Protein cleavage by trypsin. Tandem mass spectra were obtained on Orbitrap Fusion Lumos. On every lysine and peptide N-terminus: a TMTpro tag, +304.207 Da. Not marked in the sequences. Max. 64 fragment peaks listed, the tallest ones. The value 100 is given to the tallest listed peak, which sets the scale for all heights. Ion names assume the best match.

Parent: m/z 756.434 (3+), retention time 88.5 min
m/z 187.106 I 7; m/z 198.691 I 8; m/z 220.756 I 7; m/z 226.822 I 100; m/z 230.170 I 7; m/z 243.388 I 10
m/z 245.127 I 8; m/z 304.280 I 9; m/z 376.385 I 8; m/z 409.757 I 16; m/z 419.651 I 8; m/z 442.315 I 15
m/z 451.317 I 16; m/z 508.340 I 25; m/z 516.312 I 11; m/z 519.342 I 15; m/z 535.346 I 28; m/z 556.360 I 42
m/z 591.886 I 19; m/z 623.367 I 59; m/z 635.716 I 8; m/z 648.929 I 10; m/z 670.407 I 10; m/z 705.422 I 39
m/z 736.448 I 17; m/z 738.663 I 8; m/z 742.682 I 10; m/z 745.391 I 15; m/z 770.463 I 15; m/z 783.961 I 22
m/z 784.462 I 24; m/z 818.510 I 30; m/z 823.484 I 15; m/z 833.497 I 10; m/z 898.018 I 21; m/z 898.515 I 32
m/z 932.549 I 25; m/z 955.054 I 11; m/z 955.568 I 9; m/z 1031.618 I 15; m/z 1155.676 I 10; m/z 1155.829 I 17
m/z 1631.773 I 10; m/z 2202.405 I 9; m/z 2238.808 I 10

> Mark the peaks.
451.317 = y1 | 508.340 = y2 | 519.342 = b2 | 623.367 = y3 | 705.422 = b3 | 736.448 = y4 | 818.510 = b4 | 823.484 = y5 | 932.549 = b5 | 1031.618 = b6

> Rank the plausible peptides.
LTWLNVNDALSIDGK (99%)

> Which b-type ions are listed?
b2, b3, b4, b5 and b6.

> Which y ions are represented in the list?
y1, y2, y3, y4 and y5.

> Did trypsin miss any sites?
None were missed.